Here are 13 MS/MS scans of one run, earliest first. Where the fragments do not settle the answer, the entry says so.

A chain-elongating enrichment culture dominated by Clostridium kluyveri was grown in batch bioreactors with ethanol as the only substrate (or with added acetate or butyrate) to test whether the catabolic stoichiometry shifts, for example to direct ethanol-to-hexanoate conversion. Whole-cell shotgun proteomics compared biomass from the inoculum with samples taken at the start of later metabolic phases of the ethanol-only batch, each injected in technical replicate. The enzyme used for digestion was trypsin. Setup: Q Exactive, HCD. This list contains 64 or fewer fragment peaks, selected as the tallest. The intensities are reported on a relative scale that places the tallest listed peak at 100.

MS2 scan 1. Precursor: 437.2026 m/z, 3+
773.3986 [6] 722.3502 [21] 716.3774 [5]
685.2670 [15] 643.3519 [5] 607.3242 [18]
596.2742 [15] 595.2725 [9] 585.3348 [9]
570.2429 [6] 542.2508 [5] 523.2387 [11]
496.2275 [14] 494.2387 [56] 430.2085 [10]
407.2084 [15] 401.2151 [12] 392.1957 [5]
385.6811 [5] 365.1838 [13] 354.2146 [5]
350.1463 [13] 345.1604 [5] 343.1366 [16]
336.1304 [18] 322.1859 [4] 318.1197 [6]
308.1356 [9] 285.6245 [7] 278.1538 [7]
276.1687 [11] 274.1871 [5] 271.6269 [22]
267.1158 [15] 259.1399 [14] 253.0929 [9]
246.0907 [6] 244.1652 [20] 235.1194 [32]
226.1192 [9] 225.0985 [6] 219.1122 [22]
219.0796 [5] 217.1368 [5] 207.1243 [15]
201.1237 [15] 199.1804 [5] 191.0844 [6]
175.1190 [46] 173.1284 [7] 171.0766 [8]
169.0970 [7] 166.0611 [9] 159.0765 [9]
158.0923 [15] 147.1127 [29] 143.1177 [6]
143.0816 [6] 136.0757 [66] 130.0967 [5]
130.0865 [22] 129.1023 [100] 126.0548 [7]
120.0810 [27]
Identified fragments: 175.12 [y1+ +R]; 276.17 [y2+ +T]; 407.21 [y3+ +M]; 494.24 [y4+ +S]; 607.32 [y5+ +I]; 722.35 [y6+ +D]; 430.21 [y7++ +H]; 158.09 [y1-NH3+]; 259.14 [y2-NH3+]; 336.13 [b3-H2O+]; 570.24 [b5-H2O+]; 285.62 [b5-H2O++]; 685.27 [b6-H2O+]; 343.14 [b6-H2O++]; 350.15 [int. PHD]
Plausible peptides: {"ESHPHDISMTR": "99%"}
Calculated monoisotopic mass: 1308.5881 Da | Observed mass: 1308.586 Da

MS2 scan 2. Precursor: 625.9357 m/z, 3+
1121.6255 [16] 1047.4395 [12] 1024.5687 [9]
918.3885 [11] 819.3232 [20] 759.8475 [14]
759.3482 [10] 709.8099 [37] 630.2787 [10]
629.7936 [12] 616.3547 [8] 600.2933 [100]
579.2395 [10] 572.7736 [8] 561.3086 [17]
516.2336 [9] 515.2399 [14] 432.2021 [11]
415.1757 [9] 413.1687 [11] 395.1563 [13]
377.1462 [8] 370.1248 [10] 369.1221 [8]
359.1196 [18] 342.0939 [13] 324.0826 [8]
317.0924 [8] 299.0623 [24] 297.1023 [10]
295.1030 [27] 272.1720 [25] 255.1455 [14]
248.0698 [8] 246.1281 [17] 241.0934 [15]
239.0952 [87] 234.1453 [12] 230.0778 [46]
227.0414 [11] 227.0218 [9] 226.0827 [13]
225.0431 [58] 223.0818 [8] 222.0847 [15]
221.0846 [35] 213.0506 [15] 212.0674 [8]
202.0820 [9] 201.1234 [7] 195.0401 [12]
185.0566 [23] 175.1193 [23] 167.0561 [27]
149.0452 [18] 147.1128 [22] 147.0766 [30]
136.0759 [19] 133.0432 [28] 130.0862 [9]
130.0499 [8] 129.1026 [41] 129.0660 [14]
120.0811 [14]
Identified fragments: 175.12 [y1+ +R]; 272.17 [y2+ +P]; 432.20 [y3+ +C[Carbamidomethyl]]; 600.29 [y5+ +PA]; 516.23 [y8++ +C[Carbamidomethyl]RD]; 572.77 [y9++ +I]; 629.79 [y10++ +N]; 709.81 [y11++ +C[Carbamidomethyl]]; 759.35 [y12++ +V]; 230.08 [b2+ +DN]; 359.12 [b3+ +E]; 255.15 [y2-NH3+]; 415.18 [y3-NH3+]; 212.07 [b2-H2O+]; 213.05 [b2-NH3+]; 342.09 [b3-NH3+]; 202.08 [a2+]; 133.04 [Imm-C(cam)]; 759.85 [y12++ isotope]
Plausible peptides: {"DNEVC[Carbamidomethyl]NIC[Carbamidomethyl]RDPAC[Carbamidomethyl]PR": "99%"}
Calculated monoisotopic mass: 1874.7822 Da | Observed mass: 1874.785 Da

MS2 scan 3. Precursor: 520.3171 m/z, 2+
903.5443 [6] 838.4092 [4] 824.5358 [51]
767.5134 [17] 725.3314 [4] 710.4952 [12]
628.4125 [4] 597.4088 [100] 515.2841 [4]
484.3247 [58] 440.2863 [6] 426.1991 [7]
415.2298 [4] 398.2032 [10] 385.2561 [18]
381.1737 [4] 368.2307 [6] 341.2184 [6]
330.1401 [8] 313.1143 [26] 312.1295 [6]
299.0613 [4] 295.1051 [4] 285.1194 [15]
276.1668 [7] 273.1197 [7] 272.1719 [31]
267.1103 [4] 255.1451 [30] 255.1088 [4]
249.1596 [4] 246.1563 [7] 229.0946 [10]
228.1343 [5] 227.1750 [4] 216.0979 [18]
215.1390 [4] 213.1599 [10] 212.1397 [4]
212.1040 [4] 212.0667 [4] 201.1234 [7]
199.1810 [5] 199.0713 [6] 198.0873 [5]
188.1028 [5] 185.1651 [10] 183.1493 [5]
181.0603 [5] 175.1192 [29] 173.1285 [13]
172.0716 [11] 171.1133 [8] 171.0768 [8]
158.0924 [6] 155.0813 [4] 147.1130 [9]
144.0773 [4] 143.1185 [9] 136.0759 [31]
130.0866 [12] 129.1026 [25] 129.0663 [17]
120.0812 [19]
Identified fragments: 175.12 [y1+ +R]; 272.17 [y2+ +P]; 385.26 [y3+ +I]; 484.32 [y4+ +V]; 597.41 [y5+ +I]; 710.50 [y6+ +I]; 767.51 [y7+ +G]; 824.54 [y8+ +G]; 216.10 [b2+ +TN]; 273.12 [b3+ +G]; 330.14 [b4+ +G]; 158.09 [y1-NH3+]; 255.15 [y2-NH3+]; 368.23 [y3-NH3+]; 198.09 [b2-H2O+]; 199.07 [b2-NH3+]; 255.11 [b3-H2O+]; 312.13 [b4-H2O+]; 313.11 [b4-NH3+]; 426.20 [b5-NH3+]; 188.10 [a2+]; 143.12 [int. GI-CO]; 144.08 [int. NG-CO]; 171.11 [int. GI]; 172.07 [int. NG]; 185.17 [int. IV-CO]; 199.18 [int. II-CO]; 213.16 [int. IV]; 227.18 [int. II]; 228.13 [int. GGI]; 229.09 [int. NGG]; 341.22 [int. GGII]
Plausible peptides: {"TNGGIIVIPR": "99%"}
Calculated monoisotopic mass: 1038.6186 Da | Observed mass: 1038.620 Da

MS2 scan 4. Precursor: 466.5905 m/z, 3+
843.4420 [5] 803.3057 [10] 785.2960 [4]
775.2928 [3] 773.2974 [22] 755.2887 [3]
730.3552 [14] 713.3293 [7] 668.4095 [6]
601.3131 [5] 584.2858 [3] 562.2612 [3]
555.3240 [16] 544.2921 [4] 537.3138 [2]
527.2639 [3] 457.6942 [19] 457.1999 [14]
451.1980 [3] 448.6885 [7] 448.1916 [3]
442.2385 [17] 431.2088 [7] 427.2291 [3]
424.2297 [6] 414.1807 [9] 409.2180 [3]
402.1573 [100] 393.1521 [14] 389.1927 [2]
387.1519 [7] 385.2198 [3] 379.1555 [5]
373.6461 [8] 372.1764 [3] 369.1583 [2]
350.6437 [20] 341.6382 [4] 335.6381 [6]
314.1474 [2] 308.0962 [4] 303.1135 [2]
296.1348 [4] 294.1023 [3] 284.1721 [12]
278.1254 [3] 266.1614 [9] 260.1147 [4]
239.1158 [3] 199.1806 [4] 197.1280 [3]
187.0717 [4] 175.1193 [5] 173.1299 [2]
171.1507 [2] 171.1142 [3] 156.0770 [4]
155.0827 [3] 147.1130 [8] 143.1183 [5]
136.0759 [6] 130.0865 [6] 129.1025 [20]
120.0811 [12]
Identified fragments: 147.11 [y1+ +K]; 284.17 [y2+ +H]; 385.22 [y3+ +T]; 442.24 [y4+ +G]; 555.32 [y5+ +L]; 668.41 [y6+ +L]; 431.21 [b4+]; 544.29 [b5+ +L]; 601.31 [b6+ +G]; 730.36 [b7+ +E]; 843.44 [b8+ +L]; 129.10 [y1-H2O+]; 130.09 [y1-NH3+]; 266.16 [y2-H2O+]; 424.23 [y4-H2O+]; 537.31 [y5-H2O+]; 414.18 [b4-NH3+]; 527.26 [b5-NH3+]; 584.29 [b6-NH3+]; 713.33 [b7-NH3+]; 278.13 [int. GTH-H2O]; 296.13 [int. GTH]; 303.11 [int. GMN]; 409.22 [int. LGTH]
Plausible peptides: {"KGMNLGELLGTHK": "99%"}
Calculated monoisotopic mass: 1396.7497 Da | Observed mass: 1396.750 Da

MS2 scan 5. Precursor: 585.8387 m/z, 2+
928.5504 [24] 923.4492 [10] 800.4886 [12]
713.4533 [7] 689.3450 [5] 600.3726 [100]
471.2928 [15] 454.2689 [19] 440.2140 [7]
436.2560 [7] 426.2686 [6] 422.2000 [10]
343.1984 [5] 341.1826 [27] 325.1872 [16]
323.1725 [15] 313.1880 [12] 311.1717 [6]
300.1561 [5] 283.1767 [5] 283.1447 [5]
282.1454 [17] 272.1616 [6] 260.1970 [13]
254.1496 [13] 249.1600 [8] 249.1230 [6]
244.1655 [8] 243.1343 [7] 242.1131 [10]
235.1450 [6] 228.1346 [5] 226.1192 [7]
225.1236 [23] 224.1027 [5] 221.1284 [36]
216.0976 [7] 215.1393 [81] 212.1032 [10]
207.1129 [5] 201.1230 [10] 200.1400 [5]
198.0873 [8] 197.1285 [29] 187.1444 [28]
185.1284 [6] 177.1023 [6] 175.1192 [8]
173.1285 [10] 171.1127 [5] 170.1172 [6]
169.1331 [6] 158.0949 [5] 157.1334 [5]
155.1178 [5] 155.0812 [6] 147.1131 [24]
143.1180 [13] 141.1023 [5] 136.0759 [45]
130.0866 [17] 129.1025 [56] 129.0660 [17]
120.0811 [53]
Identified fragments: 147.11 [y1+ +K]; 260.20 [y2+ +I]; 600.37 [y6+]; 713.45 [y7+ +I]; 800.49 [y8+ +S]; 928.55 [y10+ +GA]; 243.13 [b2+ +EI]; 300.16 [b3+ +G]; 129.10 [y1-H2O+]; 130.09 [y1-NH3+]; 225.12 [b2-H2O+]; 282.15 [b3-H2O+]; 440.21 [b5-H2O+]; 215.14 [a2+]; 272.16 [a3+]; 198.09 [int. GAS-H2O]; 216.10 [int. GAS]; 224.10 [int. PGS-H2O]; 242.11 [int. PGS]; 341.18 [int. PGSV]; 454.27 [int. PGSVI]
Plausible peptides: {"EIGASIPGSVIK": "99%"}
Calculated monoisotopic mass: 1169.6656 Da | Observed mass: 1169.663 Da

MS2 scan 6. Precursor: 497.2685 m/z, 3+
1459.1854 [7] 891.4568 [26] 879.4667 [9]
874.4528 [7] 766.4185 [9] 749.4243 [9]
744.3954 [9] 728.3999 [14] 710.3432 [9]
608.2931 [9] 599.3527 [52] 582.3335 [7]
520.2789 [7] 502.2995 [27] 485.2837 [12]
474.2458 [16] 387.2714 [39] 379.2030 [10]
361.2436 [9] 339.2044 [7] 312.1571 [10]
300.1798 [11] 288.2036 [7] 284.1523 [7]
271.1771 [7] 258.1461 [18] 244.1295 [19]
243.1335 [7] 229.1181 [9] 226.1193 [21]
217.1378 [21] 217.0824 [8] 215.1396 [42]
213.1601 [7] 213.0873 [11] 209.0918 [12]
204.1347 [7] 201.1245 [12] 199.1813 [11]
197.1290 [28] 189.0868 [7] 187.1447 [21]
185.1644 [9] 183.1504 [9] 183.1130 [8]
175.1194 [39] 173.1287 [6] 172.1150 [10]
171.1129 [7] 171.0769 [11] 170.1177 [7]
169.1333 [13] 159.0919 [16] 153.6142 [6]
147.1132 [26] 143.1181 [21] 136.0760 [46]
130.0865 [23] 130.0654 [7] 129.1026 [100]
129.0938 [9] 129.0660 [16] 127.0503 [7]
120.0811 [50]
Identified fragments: 175.12 [y1+ +R]; 288.20 [y2+ +I]; 387.27 [y3+ +V]; 502.30 [y4+ +D]; 599.35 [y5+ +P]; 300.18 [y5++]; 728.40 [y6+ +E]; 243.13 [b2+ +EI]; 271.18 [y2-NH3+]; 744.40 [b6-H2O+]; 215.14 [a2+]; 312.16 [int. PDV]; 520.28 [int. LDKY]; 136.08 [Imm-Y]
Plausible peptides: {"EILDKYEPDVIR": "99%"}
Calculated monoisotopic mass: 1488.7824 Da | Observed mass: 1488.784 Da

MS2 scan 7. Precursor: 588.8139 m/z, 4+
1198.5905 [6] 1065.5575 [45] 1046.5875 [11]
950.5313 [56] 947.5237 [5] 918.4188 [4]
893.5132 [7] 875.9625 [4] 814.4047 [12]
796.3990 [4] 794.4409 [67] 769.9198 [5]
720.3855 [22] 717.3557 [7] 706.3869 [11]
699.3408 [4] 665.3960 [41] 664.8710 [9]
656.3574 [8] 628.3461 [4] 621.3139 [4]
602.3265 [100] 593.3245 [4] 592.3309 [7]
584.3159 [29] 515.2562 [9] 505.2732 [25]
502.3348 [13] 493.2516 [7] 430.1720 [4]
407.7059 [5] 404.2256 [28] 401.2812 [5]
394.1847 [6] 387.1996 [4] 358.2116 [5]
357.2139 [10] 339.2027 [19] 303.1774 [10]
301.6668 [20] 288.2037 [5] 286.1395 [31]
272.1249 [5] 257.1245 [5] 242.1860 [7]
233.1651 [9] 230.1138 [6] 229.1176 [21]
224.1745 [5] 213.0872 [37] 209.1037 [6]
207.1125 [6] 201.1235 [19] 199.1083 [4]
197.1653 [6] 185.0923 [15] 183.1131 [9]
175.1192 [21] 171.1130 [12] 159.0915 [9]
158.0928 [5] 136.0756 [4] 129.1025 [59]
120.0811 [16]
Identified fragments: 175.12 [y1+ +R]; 303.18 [y3+ +GA]; 404.23 [y4+ +T]; 505.27 [y5+ +T]; 602.33 [y6+ +P]; 301.67 [y6++]; 717.36 [y7+ +D]; 814.40 [y8+ +P]; 407.71 [y8++]; 242.19 [b2+ +KL]; 947.52 [b8+]; 1046.59 [b9+ +V]; 592.33 [b10++ +H]; 656.36 [b12++ +AG]; 720.39 [b13++ +Q]; 769.92 [b14++ +V]; 875.96 [b16++ +PD]; 584.32 [b16+++]; 158.09 [y1-NH3+]; 387.20 [y4-NH3+]; 699.34 [y7-H2O+]; 796.40 [y8-H2O+]; 224.17 [b2-H2O+]; 230.11 [int. TGA]; 257.12 [int. AGQ]; 394.18 [int. HAGQ]; 120.08 [Imm-F]
Plausible peptides: {"KLSFETLQVHAGQVPDPTTGAR": "99%"}
Calculated monoisotopic mass: 2351.2234 Da | Observed mass: 2351.226 Da

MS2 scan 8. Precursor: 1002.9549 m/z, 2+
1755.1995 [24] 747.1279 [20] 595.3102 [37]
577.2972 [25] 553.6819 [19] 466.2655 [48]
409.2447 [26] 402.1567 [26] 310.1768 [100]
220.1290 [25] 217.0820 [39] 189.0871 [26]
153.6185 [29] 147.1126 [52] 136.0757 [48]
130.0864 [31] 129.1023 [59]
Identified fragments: 147.11 [y1+ +K]; 310.18 [y2+ +Y]; 409.24 [y3+ +V]; 466.27 [y4+ +G]; 595.31 [y5+ +E]; 217.08 [b2+ +DT]; 129.10 [y1-H2O+]; 130.09 [y1-NH3+]; 577.30 [y5-H2O+]; 189.09 [a2+]; 136.08 [Imm-Y]
Plausible peptides: {"DTSDATDNAKDYIEGVYK": "90%"}
Calculated monoisotopic mass: 2003.8960 Da | Observed mass: 2003.895 Da

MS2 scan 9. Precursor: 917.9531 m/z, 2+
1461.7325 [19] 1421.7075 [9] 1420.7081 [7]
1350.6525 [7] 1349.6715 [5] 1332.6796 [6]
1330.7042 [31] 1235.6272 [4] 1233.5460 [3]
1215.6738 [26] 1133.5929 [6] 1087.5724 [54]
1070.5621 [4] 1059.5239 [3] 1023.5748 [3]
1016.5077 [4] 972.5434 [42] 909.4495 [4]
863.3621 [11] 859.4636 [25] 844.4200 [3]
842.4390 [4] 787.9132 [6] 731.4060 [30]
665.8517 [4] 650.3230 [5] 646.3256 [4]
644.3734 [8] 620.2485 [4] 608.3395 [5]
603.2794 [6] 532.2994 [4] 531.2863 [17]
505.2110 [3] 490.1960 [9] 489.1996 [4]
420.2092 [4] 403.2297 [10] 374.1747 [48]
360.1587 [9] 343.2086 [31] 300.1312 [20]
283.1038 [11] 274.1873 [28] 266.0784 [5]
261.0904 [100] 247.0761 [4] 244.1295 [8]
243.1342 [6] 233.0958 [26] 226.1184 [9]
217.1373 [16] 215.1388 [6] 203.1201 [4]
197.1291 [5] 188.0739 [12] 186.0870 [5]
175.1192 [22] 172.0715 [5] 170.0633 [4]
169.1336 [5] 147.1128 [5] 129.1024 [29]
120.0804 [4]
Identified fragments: 175.12 [y1+ +R]; 274.19 [y2+ +V]; 403.23 [y3+ +E]; 531.29 [y4+ +Q]; 644.37 [y5+ +I]; 731.41 [y6+ +S]; 859.46 [y7+ +Q]; 972.54 [y8+ +L]; 1087.57 [y9+ +D]; 1215.67 [y10+ +K]; 608.34 [y10++]; 1330.70 [y11+ +D]; 665.85 [y11++]; 1461.73 [y12+ +M]; 787.91 [y13++ +I]; 261.09 [b2+ +ME]; 374.17 [b3+ +I]; 505.21 [b4+ +M]; 620.25 [b5+ +D]; 863.36 [b7+ +KD]; 842.44 [y7-NH3+]; 233.10 [a2+]; 909.45 [precursor-NH3++]; 215.14 [int. EI-CO]; 243.13 [int. EI]; 244.13 [int. DK]; 247.08 [int. MD]; 360.16 [int. IMD]; 489.20 [int. EIMD]; 490.20 [int. MDKD]
Plausible peptides: {"MEIMDKDLQSIQEVR": "99%"}
Calculated monoisotopic mass: 1833.8965 Da | Observed mass: 1833.892 Da

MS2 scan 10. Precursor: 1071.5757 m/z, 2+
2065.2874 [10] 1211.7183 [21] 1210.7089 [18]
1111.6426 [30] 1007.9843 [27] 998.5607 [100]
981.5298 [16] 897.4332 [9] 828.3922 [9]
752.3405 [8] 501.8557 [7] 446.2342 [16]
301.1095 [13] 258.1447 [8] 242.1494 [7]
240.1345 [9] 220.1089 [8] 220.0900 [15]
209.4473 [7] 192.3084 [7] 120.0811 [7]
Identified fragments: 446.23 [y4+]; 998.56 [y10+]; 1111.64 [y11+ +L]; 1210.71 [y12+ +V]; 258.14 [b3+ +GSI]; 981.53 [y10-NH3+]; 240.13 [b3-H2O+]; 242.15 [int. IQ]; 1211.72 [y12+ isotope]
Plausible peptides: {"GSIQTDGSSVVLPGIATLNNAK": "60%"}
Observed mass: 2141.137 Da

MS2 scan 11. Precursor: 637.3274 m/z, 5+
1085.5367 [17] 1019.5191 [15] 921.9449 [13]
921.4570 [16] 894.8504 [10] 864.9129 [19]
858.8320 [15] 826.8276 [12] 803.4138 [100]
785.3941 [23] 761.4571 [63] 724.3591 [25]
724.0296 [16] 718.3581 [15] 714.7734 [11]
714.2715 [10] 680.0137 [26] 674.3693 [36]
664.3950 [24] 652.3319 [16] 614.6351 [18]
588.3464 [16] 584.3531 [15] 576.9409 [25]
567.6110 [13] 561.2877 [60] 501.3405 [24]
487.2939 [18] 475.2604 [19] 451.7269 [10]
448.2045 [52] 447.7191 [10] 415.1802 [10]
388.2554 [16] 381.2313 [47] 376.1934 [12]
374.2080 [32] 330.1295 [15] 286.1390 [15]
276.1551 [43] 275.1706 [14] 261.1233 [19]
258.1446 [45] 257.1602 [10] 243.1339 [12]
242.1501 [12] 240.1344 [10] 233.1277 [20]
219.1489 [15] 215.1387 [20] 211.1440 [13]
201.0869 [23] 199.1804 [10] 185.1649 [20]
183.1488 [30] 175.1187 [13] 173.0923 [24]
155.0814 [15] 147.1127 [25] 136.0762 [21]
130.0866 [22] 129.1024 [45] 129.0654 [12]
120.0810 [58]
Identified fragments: 147.11 [y1+ +K]; 276.16 [y2+ +E]; 448.20 [y4+ +GD]; 561.29 [y5+ +L]; 674.37 [y6+ +I]; 803.41 [y7+ +E]; 201.09 [b2+ +AE]; 330.13 [b3+ +E]; 451.73 [b8++]; 864.91 [b15++]; 576.94 [b15+++]; 921.46 [b16++ +L]; 614.64 [b16+++]; 652.33 [b17+++ +L]; 1085.54 [b19++ +TN]; 724.03 [b19+++]; 129.10 [y1-H2O+]; 130.09 [y1-NH3+]; 258.14 [y2-H2O+]; 1019.52 [b18-H2O++]; 173.09 [a2+]; 183.15 [int. PI-CO]; 211.14 [int. PI]; 215.14 [int. LT]; 243.13 [int. IE]; 286.14 [int. EGV]; 415.18 [int. EEGV]; 120.08 [Imm-F]; 724.36 [b19+++ isotope]
Plausible peptides: {"AEEVHHAKEEGVQFHLLTNPIEILGDEK": "90%"}
Calculated monoisotopic mass: 3181.6044 Da | Observed mass: 3181.601 Da

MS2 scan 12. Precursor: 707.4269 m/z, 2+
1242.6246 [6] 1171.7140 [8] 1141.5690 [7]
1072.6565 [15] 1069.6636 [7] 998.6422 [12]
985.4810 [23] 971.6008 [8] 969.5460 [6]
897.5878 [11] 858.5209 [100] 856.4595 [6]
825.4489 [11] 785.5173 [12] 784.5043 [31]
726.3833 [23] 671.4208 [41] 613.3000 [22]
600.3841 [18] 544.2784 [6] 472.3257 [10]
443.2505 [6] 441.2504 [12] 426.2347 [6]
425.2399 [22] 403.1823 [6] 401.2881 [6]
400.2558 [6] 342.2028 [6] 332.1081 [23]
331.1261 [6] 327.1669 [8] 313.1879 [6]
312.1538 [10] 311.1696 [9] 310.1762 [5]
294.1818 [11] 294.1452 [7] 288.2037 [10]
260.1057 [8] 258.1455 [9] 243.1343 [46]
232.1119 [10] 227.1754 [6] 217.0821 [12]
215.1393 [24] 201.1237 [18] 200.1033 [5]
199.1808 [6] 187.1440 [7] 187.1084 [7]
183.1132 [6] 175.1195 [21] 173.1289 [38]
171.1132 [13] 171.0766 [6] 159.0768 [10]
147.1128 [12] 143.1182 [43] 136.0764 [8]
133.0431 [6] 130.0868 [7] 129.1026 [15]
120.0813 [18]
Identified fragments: 175.12 [y1+ +R]; 288.20 [y2+ +L]; 401.29 [y3+ +I]; 858.52 [y8+]; 971.60 [y9+ +I]; 1072.66 [y10+ +T]; 1171.71 [y11+ +V]; 243.13 [b2+ +IE]; 342.20 [b3+ +V]; 443.25 [b4+ +T]; 425.24 [b4-H2O+]; 215.14 [a2+]; 120.08 [Imm-F]
Plausible peptides: {"IEVTIPFGGVILR": "99%"}
Calculated monoisotopic mass: 1412.8391 Da | Observed mass: 1412.839 Da

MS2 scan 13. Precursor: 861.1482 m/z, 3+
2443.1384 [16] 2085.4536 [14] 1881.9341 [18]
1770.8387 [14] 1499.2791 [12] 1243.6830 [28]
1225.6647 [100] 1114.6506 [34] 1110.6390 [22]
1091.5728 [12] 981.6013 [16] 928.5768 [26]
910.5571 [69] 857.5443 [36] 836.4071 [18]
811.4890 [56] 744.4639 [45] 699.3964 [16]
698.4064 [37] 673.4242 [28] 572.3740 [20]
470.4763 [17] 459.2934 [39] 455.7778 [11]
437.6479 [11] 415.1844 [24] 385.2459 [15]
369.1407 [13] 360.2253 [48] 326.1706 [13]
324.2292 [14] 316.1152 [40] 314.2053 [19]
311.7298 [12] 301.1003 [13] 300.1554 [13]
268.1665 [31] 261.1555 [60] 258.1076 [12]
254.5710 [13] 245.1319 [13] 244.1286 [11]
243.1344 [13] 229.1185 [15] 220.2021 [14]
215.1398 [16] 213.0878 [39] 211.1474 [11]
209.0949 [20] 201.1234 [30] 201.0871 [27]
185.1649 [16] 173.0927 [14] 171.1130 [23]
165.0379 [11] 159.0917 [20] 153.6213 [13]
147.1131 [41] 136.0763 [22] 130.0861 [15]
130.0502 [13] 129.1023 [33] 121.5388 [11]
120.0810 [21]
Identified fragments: 147.11 [y1+ +K]; 261.16 [y2+ +N]; 360.23 [y3+ +V]; 459.29 [y4+ +V]; 572.37 [y5+ +L]; 673.42 [y6+ +T]; 744.46 [y7+ +A]; 857.54 [y8+ +L]; 928.58 [y9+ +A]; 1114.65 [y11+ +GE]; 1243.68 [y12+ +E]; 698.41 [b6+]; 811.49 [b7+ +I]; 910.56 [b8+ +V]; 455.78 [b8++]; 981.60 [b9+ +A]; 1110.64 [b10+ +E]; 1225.66 [b11+ +D]; 129.10 [y1-H2O+]; 130.09 [y1-NH3+]; 244.13 [y2-NH3+]; 171.11 [int. VA]; 173.09 [int. AT]; 201.09 [int. AE]; 201.12 [int. DI-CO]; 215.14 [int. TL]; 229.12 [int. DI]; 243.13 [int. IE]; 258.11 [int. GEA]; 300.16 [int. VAE]; 316.12 [int. AED]; 324.23 [int. PLL]; 385.25 [int. ATLV]; 415.18 [int. VAED]
Plausible peptides: {"MSRPLLIVAEDIEGEALATLVVNK": "99%"}
Calculated monoisotopic mass: 2580.4197 Da | Observed mass: 2580.423 Da